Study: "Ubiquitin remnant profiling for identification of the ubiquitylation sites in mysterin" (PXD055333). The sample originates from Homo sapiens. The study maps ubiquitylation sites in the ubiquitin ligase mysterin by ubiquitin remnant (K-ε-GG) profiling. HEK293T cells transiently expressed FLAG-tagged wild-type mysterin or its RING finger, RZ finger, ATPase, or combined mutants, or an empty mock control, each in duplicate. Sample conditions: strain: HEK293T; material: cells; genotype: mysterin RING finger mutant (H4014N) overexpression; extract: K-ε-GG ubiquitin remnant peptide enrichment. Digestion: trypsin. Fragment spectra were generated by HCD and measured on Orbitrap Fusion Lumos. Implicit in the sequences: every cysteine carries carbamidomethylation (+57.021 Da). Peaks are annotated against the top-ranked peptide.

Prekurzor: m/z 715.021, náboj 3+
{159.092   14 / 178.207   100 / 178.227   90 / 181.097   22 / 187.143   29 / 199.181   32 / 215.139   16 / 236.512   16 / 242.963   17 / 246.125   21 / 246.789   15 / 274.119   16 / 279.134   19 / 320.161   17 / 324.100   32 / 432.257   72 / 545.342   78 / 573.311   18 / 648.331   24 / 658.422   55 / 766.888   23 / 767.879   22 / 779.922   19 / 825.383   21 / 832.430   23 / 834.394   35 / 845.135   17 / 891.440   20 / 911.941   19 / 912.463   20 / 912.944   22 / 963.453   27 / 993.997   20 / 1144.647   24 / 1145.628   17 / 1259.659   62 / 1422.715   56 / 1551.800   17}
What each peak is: 320.161 is b3 | 432.257 is y4 | 545.342 is y5 | 658.422 is y6 | 766.888 is y12-18(2+) | 832.430 is y13(2+) | 912.463 is y14(2+) | 993.997 is y15(2+) | 1144.647 is y9 | 1259.659 is y10 | 1422.715 is y11
First choice: GVYCLQYDDEK[+114.0429]IISGLR (prob. 0.99)
Monoisotopic mass: 2142.0416 Da; Explained intensity: 39%; Backbone bonds with an ion: 9 of 16; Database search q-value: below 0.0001; Protein match: F-box/WD repeat-containing protein 11 (FBXW11, Q9UKB1); Residues: 242-258; Protein's organism: Homo sapiens; Stretches of unproven order: G1-V2, L5-Q6, D9-K11, S14-R17